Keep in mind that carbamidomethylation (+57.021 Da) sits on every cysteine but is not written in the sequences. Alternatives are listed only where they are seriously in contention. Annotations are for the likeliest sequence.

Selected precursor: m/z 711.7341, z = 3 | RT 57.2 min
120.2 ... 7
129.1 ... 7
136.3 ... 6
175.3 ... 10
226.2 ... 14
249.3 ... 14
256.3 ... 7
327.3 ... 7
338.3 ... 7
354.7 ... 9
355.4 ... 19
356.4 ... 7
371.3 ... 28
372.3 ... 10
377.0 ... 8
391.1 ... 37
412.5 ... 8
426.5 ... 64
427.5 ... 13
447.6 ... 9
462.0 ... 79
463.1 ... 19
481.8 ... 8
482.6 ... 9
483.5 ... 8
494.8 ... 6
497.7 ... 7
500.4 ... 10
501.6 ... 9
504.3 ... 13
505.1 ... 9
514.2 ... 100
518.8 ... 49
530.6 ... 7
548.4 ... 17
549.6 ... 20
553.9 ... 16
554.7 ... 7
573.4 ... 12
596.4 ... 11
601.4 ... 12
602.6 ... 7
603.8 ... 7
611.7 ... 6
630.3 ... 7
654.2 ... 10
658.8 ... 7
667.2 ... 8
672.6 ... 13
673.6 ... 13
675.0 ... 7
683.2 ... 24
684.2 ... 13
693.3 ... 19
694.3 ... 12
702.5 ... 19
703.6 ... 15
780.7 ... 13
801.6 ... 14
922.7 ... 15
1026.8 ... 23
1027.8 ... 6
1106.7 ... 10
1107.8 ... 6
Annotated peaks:
* 175.3 = y_1
* 371.3 = y_3
* 500.4 = y_4
* 601.4 = y_5
* 672.6 = y_6
* 801.6 = y_7
* 1026.8 = y_9
* 514.2 = y_9++
* 549.6 = y_10++
* 249.3 = b_5++
* 596.4 = b_6
* 355.4 = b_7++
* 780.7 = b_8
* 391.1 = b_8++
* 426.5 = b_9++
* 922.7 = b_10
* 462.0 = b_10++
* 518.8 = b_11++
* 1106.7 = b_12
* 553.9 = b_12++
* 372.3 = y_3 13C
* 1027.8 = y_9 13C
* 1107.8 = b_12 13C
Best candidate: VRPGSVLAAALAPQEATEPVR picked at isotope +1 - 0.90
Molecular formula: C93H158N28O29
Protein match: G protein-regulated inducer of neurite outgrowth 1 (Gprin1, Q3UNH4)
Organism: Mus musculus
Neutral mass: 2132.180 Da (M+1 peak)
Stretches of unproven order: V1-S5, P13-Q14, P19-V20

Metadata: The study's record names Homo sapiens and Mus musculus. Digestion of the proteins employed trypsin. Setup: Orbitrap Fusion Lumos, HCD. MS2 resolution: low (0.5 m/z tolerance).